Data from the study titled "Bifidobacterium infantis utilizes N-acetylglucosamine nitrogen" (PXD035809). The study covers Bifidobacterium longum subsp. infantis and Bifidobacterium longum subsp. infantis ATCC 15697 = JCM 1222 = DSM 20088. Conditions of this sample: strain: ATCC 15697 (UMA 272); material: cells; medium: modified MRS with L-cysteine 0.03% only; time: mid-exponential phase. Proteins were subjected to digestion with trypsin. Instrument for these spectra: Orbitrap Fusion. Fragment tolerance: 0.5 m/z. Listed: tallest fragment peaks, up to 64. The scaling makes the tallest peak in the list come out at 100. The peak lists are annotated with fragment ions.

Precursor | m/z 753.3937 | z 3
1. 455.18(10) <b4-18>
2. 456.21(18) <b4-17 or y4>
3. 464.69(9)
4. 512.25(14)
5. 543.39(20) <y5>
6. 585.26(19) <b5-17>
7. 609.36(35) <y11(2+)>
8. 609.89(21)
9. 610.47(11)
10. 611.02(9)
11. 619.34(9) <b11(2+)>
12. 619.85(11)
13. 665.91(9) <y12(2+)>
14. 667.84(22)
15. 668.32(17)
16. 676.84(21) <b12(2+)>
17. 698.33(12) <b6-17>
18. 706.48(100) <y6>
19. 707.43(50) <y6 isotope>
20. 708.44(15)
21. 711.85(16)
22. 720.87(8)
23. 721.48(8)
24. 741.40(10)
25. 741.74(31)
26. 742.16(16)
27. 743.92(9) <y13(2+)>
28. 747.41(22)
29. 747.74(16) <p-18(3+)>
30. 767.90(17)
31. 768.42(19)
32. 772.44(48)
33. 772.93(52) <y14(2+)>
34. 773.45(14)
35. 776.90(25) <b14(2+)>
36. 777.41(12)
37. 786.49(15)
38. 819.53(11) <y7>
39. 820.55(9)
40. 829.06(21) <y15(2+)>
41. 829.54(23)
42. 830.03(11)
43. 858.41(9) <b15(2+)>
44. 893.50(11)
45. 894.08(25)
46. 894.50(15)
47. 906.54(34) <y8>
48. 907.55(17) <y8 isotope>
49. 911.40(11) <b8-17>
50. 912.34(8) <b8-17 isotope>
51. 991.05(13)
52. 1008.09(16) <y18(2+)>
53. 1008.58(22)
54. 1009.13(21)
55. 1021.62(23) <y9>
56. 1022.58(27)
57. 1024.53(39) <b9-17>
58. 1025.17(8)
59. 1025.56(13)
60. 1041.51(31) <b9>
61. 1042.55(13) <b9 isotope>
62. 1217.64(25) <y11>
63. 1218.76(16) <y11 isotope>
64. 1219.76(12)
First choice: QDNDEIGRIPVDSIYSPVLK (secure, 99%)
Monoisotopic mass: 2257.1590 Da
Share of listed intensity explained: 54%
Bond coverage: 11 of 19
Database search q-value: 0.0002
Taxon: Bifidobacterium longum
Measured neutral mass: 2257.159 Da